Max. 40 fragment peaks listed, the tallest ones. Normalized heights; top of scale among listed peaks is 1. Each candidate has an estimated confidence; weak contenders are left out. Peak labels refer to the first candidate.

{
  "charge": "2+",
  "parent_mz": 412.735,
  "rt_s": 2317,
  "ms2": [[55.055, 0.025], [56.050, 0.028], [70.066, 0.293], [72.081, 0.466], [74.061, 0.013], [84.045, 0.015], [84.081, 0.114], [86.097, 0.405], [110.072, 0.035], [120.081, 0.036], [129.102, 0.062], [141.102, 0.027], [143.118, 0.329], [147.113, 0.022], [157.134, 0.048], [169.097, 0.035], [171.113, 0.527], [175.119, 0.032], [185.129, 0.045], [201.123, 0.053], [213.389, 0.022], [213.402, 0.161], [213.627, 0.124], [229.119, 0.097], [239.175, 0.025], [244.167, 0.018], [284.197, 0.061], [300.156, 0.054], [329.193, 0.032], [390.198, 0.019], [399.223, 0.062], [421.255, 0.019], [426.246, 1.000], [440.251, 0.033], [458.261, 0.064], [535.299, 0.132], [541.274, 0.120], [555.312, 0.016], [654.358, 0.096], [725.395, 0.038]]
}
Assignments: y1 175.119, y3 329.193, y4 426.246, y4 2+ 213.627, y5 541.274, y6 654.358, y7 725.395, b2 171.113, b3 284.197, b4 399.223, a2 143.118, internal AL-CO 157.134, internal AL 185.129, internal LD-CO 201.123, internal LD 229.119, internal ALD 300.156, imm. P 70.066, imm. V 72.081, imm. L/I 86.097
Assignment: VALDPPGR
Probability correct: 99%
Modifications: none
Explained intensity: 81%
Cleavages seen: 6 of 7
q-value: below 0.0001
Order taken from the database: P6-G7

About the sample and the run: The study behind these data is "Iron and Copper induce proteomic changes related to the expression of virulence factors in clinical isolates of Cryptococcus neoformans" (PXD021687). Organism(s): Cryptococcus neoformans VNI. Sample conditions: strain: clinical isolate 2807 (VNI); material: cytoplasmic protein extract of yeast cells; medium: minimal medium. The digestion used trypsin. Spectra were acquired on Q Exactive HF.